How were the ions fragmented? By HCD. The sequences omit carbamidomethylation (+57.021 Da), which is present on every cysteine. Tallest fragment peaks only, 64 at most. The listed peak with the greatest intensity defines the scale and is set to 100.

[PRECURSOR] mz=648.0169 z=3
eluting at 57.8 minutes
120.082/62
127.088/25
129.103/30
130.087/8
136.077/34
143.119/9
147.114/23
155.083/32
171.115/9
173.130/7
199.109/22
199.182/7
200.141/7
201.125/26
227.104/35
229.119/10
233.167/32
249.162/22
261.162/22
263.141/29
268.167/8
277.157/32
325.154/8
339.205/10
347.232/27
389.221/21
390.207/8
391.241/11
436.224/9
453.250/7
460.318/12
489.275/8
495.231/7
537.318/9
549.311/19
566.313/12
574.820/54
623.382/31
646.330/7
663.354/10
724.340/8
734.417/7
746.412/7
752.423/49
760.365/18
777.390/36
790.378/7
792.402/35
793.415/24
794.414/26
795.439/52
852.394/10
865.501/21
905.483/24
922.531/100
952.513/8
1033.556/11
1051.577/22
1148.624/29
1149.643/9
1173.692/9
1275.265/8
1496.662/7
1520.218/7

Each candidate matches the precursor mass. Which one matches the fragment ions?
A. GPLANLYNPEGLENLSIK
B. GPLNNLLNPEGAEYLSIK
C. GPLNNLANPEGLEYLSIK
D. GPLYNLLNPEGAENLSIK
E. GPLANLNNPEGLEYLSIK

(E)

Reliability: 99%
Marked peaks: 127.088 is a2 | 129.103 is y1-H2O | 130.087 is y1-NH3 | 136.077 is immonium Y | 143.119 is internal GL-CO | 147.114 is y1 | 155.083 is b2 | 171.115 is internal GL | 173.130 is internal LS-CO | 199.109 is internal PE-CO | 201.125 is internal LS | 227.104 is internal PE | 249.162 is internal YL-CO | 268.167 is b3 | 277.157 is internal YL | 339.205 is b4 | 347.232 is y3 | 436.224 is b5-NH3 | 453.250 is b5 | 460.318 is y4 | 549.311 is b6-NH3 | 574.820 is y10++ | 623.382 is y5 | 663.354 is b7-NH3 | 734.417 is y6-H2O | 752.423 is y6 | 777.390 is b8-NH3 | 793.415 is y14-H2O++ | 794.414 is b8 | 865.501 is y7 | 922.531 is y8 | 1033.556 is y9-H2O | 1051.577 is y9 | 1148.624 is y10